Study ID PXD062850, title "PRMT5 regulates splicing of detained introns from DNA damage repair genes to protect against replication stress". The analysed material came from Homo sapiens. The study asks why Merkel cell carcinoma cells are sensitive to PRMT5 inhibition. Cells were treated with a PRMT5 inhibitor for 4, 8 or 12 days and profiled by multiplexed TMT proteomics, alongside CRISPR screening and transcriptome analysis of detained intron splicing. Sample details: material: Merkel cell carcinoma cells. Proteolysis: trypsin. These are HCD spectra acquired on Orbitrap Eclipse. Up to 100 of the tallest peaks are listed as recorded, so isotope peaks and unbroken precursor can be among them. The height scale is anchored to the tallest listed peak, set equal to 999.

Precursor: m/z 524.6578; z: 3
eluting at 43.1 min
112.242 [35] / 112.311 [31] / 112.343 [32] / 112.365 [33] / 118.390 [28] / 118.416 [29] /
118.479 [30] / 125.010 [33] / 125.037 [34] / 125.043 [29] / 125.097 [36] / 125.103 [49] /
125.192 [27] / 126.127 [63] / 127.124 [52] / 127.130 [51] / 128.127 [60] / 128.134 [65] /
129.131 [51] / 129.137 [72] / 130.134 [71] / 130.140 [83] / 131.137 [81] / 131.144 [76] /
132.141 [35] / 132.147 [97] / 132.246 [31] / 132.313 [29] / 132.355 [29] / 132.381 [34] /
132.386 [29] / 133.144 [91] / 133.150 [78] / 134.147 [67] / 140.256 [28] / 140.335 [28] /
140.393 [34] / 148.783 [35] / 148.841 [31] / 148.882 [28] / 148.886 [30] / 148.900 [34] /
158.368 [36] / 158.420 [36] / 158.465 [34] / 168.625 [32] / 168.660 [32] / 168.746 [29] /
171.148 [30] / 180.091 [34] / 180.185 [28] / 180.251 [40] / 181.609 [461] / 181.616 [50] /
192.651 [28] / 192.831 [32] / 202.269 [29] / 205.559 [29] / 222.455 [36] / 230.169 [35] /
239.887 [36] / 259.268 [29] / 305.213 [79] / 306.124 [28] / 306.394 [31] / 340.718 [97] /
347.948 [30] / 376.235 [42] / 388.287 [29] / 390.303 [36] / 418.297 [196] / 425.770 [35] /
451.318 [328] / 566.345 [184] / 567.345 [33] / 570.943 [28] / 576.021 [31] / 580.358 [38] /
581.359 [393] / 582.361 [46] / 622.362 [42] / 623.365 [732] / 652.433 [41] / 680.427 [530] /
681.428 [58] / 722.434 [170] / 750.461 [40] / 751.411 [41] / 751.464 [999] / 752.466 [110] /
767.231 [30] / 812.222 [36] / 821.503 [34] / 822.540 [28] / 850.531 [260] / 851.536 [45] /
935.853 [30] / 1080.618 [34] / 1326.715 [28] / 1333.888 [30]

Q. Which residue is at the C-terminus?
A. K (lysine).

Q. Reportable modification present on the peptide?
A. Yes, modified as follows: a TMTpro tag on the N-terminus and a TMTpro tag on K9.

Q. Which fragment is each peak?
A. y1 at 451.318 | y2 at 566.345 | y3 at 623.365 | y4 at 722.434 | y5 at 821.503 | b1 at 418.297 | b2 at 581.359 | b3 at 680.427 | b4 at 751.464 | b5 at 850.531 | a1 at 390.303 | a3 at 652.433 | a5 at 822.540 | intact tag at 305.213 | tag reporter at 126.127 | tag reporter at 127.124 | tag reporter at 127.130 | tag reporter at 128.127 | tag reporter at 128.134 | tag reporter at 129.131 | tag reporter at 129.137 | tag reporter at 130.134 | tag reporter at 130.140 | tag reporter at 131.137 | tag reporter at 131.144 | tag reporter at 132.141 | tag reporter at 132.147 | tag reporter at 133.144 | tag reporter at 133.150 | tag reporter at 134.147 | y2 13C at 567.345 | b2 13C at 582.361 | b3 13C at 681.428 | b4 13C at 752.466 | b5 13C at 851.536

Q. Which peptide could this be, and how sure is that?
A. [TMTpro]-LYVAVVGDK[TMTpro]
Match probability: 99%

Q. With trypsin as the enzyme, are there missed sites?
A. Missed cleavages: none.

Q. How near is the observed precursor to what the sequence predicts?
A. The mass error is -4.1 ppm, as the calculated m/z is 524.6599.

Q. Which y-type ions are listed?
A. y1, y2, y3, y4 and y5.

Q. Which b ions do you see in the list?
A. b1, b2, b3, b4 and b5.